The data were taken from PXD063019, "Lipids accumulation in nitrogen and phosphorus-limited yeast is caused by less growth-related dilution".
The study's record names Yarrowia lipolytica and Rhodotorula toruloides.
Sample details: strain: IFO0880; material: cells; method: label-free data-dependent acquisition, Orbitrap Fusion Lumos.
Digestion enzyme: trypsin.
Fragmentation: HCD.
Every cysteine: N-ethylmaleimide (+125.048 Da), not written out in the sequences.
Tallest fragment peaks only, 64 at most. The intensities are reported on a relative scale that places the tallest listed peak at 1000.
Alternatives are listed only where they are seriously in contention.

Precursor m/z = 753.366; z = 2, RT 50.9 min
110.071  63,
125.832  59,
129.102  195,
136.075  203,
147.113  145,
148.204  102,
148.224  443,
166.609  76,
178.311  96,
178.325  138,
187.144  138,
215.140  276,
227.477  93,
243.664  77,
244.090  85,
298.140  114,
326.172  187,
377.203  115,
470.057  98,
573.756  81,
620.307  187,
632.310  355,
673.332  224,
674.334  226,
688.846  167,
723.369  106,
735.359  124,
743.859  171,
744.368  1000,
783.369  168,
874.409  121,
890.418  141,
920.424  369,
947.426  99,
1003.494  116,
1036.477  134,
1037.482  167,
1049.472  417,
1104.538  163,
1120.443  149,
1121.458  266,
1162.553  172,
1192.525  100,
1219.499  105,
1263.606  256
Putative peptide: ELTIEHYGWTEK (prob. 99%)
Modified residues: none; Molecular formula: C69H100N16O22; Calculated mass: 1504.7198 Da; Explained intensity: 53%; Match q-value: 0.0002; Neutral mass: 1504.717 Da; Peptide ends: one end was not made by the enzyme; Order taken from the database: G8-W9, T10-E11
Assignments: H immonium = 110.071 | y(1)-H2O = 129.102 | Y immonium = 136.075 | y(1) = 147.113 | a(2) = 215.140 | b(3)-H2O = 326.172 | y(3) = 377.203 | y(5) = 620.307 | y(10)++ = 632.310 | y(11)++ = 688.846 | b(6) = 723.369 | prec-H2O++ = 744.368 | y(6) = 783.369 | y(7) = 920.424 | y(8) = 1049.472 | y(9) = 1162.553 | y(10) = 1263.606